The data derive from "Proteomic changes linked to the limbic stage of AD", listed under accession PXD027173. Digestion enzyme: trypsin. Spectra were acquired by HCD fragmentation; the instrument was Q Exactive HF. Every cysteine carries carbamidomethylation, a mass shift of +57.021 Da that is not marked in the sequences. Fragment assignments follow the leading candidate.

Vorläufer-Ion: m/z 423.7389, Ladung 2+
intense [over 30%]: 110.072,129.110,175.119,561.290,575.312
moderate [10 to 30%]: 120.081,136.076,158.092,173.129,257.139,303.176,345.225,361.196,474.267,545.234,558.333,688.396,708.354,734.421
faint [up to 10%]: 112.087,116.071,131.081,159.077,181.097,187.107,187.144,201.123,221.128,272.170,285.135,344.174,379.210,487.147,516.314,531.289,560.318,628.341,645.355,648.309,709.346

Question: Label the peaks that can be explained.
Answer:
m/z 112.087: imm R-NH3
m/z 131.081: a2
m/z 158.092: y1-NH3
m/z 159.077: b2
m/z 175.119: y1
m/z 345.225: y3
m/z 379.210: y7-H2O(2+)
m/z 474.267: y4
m/z 575.312: y5
m/z 688.396: y6

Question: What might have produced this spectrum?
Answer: ASLTEAVR [very high, 99%]

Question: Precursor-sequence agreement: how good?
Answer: The theoretical value, m/z 423.7376, yields a relative error of +3.0 ppm.